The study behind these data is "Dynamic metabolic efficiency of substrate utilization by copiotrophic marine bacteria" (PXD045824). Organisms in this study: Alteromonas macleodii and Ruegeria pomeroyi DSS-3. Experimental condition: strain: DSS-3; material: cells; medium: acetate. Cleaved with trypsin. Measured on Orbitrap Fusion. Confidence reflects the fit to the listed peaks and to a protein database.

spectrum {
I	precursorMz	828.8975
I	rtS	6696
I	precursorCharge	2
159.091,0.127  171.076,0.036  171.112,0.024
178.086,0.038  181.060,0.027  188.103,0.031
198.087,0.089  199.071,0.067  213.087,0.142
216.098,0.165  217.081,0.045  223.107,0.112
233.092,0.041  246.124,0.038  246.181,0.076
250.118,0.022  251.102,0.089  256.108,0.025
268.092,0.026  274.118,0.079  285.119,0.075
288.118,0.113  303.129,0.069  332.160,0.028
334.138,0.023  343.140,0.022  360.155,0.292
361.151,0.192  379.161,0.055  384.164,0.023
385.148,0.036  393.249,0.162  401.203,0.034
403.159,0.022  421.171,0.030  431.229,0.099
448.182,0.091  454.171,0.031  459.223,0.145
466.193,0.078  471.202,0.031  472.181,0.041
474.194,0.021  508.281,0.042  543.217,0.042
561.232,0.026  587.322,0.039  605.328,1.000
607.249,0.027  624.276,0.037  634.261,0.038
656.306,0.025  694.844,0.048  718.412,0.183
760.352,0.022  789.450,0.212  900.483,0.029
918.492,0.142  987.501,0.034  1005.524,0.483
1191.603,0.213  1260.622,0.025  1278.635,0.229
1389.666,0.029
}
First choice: YSQSWSEALPDFVK
Match confidence: secure, 99%
Formula: C77H109N17O24; Calculated monoisotopic mass: 1655.7831 Da; Explained intensity: 88%; Backbone bonds with an ion: 11 of 13; Neutral mass: 1655.780 Da
Peak identities:
159.091 imm(W)
188.103 int SQ-CO
198.087 int SQ-H2O
199.071 int SE-H2O
213.087 int PD
216.098 int SQ
217.081 int SE
223.107 a2
233.092 b2-H2O
246.124 int SW-CO
246.181 y2
251.102 b2
256.108 int SW-H2O
274.118 int SW
285.119 int SQS-H2O
288.118 int SEA
303.129 int SQS
360.155 int PDF
361.151 b3-H2O
379.161 b3
385.148 int WSE-H2O
393.249 y3
401.203 int SEAL
403.159 int WSE
448.182 b4-H2O
459.223 int PDFV
466.193 b4
474.194 int WSEA
508.281 y4
587.322 y5-H2O
605.328 y5
634.261 b5-H2O
694.844 y12-H2O^2
718.412 y6
789.450 y7
900.483 y8-H2O
918.492 y8
1005.524 y9
1191.603 y10
1260.622 y11-H2O
1278.635 y11
1389.666 y12-NH3